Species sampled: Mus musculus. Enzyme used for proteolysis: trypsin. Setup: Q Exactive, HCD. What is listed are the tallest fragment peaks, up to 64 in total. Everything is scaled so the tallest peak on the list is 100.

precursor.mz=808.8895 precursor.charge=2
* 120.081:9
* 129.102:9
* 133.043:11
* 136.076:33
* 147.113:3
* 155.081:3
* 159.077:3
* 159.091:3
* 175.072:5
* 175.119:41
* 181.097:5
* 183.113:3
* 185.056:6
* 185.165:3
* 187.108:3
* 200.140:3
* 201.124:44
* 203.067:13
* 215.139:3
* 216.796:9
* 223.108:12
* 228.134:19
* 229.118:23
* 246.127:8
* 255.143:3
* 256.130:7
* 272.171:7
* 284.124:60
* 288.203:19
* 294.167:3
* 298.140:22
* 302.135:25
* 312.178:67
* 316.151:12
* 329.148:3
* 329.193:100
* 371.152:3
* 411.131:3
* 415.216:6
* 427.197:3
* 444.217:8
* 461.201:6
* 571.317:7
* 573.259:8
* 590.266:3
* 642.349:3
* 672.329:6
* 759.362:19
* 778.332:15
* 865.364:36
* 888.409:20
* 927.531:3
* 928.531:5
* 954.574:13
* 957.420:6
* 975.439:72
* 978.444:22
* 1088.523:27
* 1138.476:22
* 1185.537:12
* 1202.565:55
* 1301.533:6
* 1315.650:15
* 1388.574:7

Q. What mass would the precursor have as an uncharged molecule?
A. Take the m/z, subtract 1.00728, multiply what remains by 2, and you get 1615.764 Da.

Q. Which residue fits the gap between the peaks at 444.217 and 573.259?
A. It works out to 129.042, which fits glutamate (E) (residue mass 129.043).

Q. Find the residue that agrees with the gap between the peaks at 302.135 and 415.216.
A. Observed 113.081, residue mass 113.084, matched to leucine or isoleucine (L/I).

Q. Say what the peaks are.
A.
155.081 int GP
175.072 a_2
175.119 y_1
183.113 int LS-18
185.056 b_2-18
187.108 int SV
200.140 int IN-28
201.124 int LS
203.067 b_2
228.134 int IN
255.143 y_2-17
272.171 y_2
284.124 b_3-18
302.135 b_3
329.193 y_3
415.216 b_4
427.197 y_4-17
444.217 y_4
573.259 y_5
642.349 b_6
672.329 y_6
759.362 y_7
888.409 y_8
957.420 y_9-18
975.439 y_9
1088.523 y_10
1185.537 y_11-17
1202.565 y_11
1315.650 y_12

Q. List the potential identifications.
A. DSVINLSESVEDGPR
P(correct): 99%
Probable second peptide in the scan: DLSYC[Carbamidomethyl]LSGMYDHR (2+), giving b_2 229.118, y_2 312.178, b_3 316.151, y_4 590.266, y_6 778.332, y_7 865.364, y_8 978.444, y_9 1138.476, y_10 1301.533, y_11 1388.574